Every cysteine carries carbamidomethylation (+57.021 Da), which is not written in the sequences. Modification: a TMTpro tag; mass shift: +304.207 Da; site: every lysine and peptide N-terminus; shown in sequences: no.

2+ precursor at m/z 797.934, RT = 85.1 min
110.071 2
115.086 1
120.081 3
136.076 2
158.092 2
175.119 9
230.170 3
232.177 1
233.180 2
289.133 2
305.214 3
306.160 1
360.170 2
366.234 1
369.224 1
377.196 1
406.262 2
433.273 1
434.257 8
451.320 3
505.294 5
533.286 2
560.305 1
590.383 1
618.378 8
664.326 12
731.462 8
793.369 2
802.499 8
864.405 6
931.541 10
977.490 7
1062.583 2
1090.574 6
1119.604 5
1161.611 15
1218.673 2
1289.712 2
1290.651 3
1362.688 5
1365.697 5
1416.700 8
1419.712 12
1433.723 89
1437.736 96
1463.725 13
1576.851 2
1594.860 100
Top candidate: EALLAEMGVAMR [99%]
Molecular formula: C62[13C]7H120N16[15N]2O20S2 | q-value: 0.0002 | Precursor neutral mass: 1593.853 Da | Order taken from the database: none
Marked peaks: y1 = 175.119 | y2 = 306.160 | y3 = 377.196 | y5 = 533.286 | y6 = 664.326 | y7 = 793.369 | y8 = 864.405 | y9 = 977.490 | y10 = 1090.574 | y11 = 1161.611 | b1 = 434.257 | b2 = 505.294 | b3 = 618.378 | b4 = 731.462 | b5 = 802.499 | b6 = 931.541 | b7 = 1062.583 | b8 = 1119.604 | b9 = 1218.673 | b10 = 1289.712 | y1-NH3 = 158.092 | y2-NH3 = 289.133 | y3-NH3 = 360.170 | a1 = 406.262 | a3 = 590.383 | parent = 1594.860 | intact tag = 305.214

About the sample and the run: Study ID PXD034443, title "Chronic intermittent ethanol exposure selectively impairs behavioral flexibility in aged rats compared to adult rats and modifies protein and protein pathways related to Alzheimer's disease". organism=Rattus norvegicus. The sample: material: hippocampus; time: aged (70 weeks old at start); tmt mix: ethanol gavage and water gavage rats; fraction: 17. The digesting enzyme was trypsin. The peptides were measured on Q Exactive HF.